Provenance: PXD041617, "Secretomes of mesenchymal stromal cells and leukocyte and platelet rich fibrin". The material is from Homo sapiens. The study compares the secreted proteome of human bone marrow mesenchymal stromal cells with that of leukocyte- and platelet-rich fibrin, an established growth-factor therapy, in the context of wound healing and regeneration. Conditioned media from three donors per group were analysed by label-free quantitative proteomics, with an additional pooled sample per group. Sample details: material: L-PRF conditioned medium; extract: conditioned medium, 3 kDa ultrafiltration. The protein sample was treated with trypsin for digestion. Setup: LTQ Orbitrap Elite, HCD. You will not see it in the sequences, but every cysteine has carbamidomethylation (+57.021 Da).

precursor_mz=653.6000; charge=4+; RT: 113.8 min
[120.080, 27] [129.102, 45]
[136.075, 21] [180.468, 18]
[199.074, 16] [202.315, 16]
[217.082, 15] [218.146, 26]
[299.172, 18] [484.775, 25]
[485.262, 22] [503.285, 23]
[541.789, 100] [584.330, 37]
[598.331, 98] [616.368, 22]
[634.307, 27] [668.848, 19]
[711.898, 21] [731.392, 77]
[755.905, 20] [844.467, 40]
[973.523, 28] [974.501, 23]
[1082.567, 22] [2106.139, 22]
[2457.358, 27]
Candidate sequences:
1) KNFVASHIANILNSEELDIQDLK (confidence 90%)
Modified residues: none | Formula: C115H187N31O38 | Precursor mass error: +2.1 ppm | Intensity explained: 70% | Bonds covered: 9 of 22 | Measured neutral mass: 2610.371 Da | Peptide ends: one end was not made by the enzyme | Order not shown by the fragments: K1-A9, L12-N13, S14-E15, Q20-K23
Assignments:
* 503.285 = y4
* 616.368 = y5
* 731.392 = y6
* 844.467 = y7
* 973.523 = y8
* 484.775 = b9^2+
* 1082.567 = b10
* 541.789 = b10^2+
* 598.331 = b11^2+
* 711.898 = b13^2+
* 129.102 = y1-H2O
* 974.501 = y17-NH3^2+
* 199.074 = internal SE-H2O
* 217.082 = internal SE
* 299.172 = internal IAN
* 120.080 = imm(F)